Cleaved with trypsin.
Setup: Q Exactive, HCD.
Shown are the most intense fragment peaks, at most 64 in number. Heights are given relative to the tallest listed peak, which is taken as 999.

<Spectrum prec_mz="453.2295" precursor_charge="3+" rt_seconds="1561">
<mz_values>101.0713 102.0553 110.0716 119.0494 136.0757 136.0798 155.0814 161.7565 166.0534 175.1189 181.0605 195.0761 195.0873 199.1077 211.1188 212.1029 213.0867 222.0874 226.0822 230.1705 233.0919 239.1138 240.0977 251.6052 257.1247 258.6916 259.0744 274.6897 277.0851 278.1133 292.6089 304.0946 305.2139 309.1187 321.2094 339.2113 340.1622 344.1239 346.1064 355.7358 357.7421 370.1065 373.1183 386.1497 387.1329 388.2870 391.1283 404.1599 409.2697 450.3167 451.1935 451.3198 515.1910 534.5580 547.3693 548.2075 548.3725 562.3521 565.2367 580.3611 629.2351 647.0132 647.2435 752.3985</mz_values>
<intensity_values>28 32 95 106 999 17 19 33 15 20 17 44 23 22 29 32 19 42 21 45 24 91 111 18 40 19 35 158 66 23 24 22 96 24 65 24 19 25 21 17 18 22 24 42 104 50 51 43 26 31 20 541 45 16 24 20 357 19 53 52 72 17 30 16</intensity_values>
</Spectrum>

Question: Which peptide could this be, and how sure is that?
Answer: QQM[+15.9949]ENYPK[+304.2071] (99%)

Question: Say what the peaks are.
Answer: 101.0713 is a1, 102.0553 is immonium E, 136.0757 is immonium Y, 239.1138 is b2-H2O, 240.0977 is b2-NH3, 257.1247 is b2, 259.0744 is int. M[+15.9949]E-H2O, 274.6897 is y2^2, 277.0851 is int. M[+15.9949]E, 278.1133 is int. NY, 305.2139 is cleaved tag, 340.1622 is b3-CH4SO, 373.1183 is int. M[+15.9949]EN-H2O, 386.1497 is b3-H2O, 387.1329 is b3-NH3, 391.1283 is int. M[+15.9949]EN, 404.1599 is b3, 451.3198 is y1, 515.1910 is b4-H2O, 548.3725 is y2, 629.2351 is b5-H2O, 647.2435 is b5

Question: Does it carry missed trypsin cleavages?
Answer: Zero missed sites.

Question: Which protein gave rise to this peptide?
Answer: CD63 antigen (CD63, P08962), residues 121 to 128.